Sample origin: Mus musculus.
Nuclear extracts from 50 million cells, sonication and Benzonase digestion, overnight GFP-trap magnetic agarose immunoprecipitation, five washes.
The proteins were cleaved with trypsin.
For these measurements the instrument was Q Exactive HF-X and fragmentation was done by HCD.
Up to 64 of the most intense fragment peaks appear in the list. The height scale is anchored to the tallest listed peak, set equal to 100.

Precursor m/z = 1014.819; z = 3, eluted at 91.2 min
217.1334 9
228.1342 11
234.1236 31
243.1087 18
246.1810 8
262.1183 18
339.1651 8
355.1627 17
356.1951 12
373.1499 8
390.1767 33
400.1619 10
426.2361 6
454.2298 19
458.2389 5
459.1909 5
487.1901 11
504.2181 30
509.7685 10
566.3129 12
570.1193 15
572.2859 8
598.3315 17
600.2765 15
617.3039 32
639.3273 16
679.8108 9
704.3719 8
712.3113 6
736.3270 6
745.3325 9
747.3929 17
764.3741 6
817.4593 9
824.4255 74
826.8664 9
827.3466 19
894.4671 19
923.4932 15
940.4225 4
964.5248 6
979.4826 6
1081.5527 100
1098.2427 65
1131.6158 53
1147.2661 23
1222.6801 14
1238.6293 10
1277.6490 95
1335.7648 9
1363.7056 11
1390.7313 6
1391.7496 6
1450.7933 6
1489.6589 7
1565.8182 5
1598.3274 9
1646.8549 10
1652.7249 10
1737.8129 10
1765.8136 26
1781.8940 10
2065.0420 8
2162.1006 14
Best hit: APCQAGDLRDMISMYLPGAEVPEPAAPSR
Reliability: very likely
Chemical formula: C130H208N36O42S3; Intensity explained: 32%; Bonds covered: 8 of 28; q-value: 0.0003; From protein: Transcription factor SOX-2 (Sox2, P48432); Taxon: Mus musculus; Neutral mass: 3041.435 Da; Order not fixed by the main ion series: A1-Q4, A5-S13, P17-E20, P22-E23, P24-R29
Explained peaks: 355.1627 [PGAE internal], 400.1619 [b_4], 454.2298 [PGAEV internal], 598.3315 [y_6], 639.3273 [y_13²⁺], 679.8108 [b_13²⁺], 736.3270 [b_14-H2O²⁺], 745.3325 [b_14²⁺], 824.4255 [y_8], 826.8664 [b_15²⁺], 923.4932 [y_9], 1277.6490 [y_13], 1390.7313 [y_14], 1489.6589 [b_14], 1652.7249 [b_15], 1737.8129 [a_16], 1765.8136 [b_16]
Looks chimeric with: NFQNIFPPSATLHLSNIPPSVSEDDLKSLFSSNGGVVK/4 at m/z 1014.77, with 246.1810 [y_2], 262.1183 [b_2], 390.1767 [b_3], 504.2181 [b_4], 617.3039 [b_5], 764.3741 [b_6], 894.4671 [y_9], 1222.6801 [y_12], 1335.7648 [y_13], 1450.7933 [y_14], 1565.8182 [y_15], 1781.8940 [b_16], 2065.0420 [y_20], 2162.1006 [y_21]